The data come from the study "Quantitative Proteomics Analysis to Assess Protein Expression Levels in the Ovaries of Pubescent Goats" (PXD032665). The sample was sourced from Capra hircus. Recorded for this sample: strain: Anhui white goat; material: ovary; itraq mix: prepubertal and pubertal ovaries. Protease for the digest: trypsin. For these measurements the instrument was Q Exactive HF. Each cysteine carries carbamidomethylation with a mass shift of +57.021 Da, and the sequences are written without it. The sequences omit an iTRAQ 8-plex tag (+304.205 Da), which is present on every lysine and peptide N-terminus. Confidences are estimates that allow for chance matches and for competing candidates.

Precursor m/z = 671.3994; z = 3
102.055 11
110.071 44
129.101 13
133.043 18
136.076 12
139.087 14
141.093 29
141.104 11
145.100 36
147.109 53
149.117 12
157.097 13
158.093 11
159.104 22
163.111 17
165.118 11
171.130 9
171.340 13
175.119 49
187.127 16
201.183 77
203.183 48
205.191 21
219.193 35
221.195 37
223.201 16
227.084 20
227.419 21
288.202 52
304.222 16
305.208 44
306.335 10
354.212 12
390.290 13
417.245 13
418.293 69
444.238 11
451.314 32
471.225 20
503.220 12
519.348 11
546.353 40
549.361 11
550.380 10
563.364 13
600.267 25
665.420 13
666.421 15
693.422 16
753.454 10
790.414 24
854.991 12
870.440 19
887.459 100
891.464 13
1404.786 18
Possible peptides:
1. LQFKPPFEEIR - very high
PTMs: only the fixed ones
Monoisotopic mass: 2011.1716 Da
Share of listed intensity explained: 36%
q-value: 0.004
Neutral mass: 2011.176 Da
Residues the ladder does not order: P6-E8
Assigned peaks:
  102.06 imm E
  158.09 y1-NH3
  175.12 y1
  288.20 y2
  417.25 y3
  418.29 b1
  444.24 y7++
  471.23 internal PPFE
  546.35 b2
  563.36 b4++
  600.27 internal PPFEE
  665.42 a3
  693.42 b3
  790.41 y6
  870.44 y7-NH3
  887.46 y7